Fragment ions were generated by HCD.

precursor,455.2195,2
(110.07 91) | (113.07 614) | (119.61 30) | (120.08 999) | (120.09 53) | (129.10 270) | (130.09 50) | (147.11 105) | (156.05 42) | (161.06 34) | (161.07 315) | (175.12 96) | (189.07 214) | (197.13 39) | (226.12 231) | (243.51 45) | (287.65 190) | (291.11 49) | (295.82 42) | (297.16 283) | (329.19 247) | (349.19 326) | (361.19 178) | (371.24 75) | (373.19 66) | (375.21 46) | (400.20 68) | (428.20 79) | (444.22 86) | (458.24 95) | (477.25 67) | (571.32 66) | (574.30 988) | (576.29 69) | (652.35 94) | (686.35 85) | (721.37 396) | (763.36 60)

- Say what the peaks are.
  147.11 [y1 +K]; 349.19 [y3 +AM]; 477.25 [y4 +Q]; 574.30 [y5 +P]; 287.65 [y5++]; 721.37 [y6 +F]; 361.19 [y6++]; 189.07 [b2 +GM]; 129.10 [y1-H2O]; 130.09 [y1-NH3]; 161.07 [a2]; 226.12 [internal PQ]; 297.16 [internal PQA]; 373.19 [internal FPQ]; 428.20 [internal PQAM]; 444.22 [internal FPQA]; 120.08 [imm(F)]

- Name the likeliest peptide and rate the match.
  GMFPQAMK 99%

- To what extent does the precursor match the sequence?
  The error is -0.4 ppm relative to the theoretical m/z of 455.2197.

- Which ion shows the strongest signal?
  m/z 120.08 represents imm(F), namely the immonium ion of phenylalanine.

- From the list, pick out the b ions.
  b2.

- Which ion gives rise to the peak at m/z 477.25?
  m/z 477.25 = y4; the last 4 residues (QAMK), charge 1+.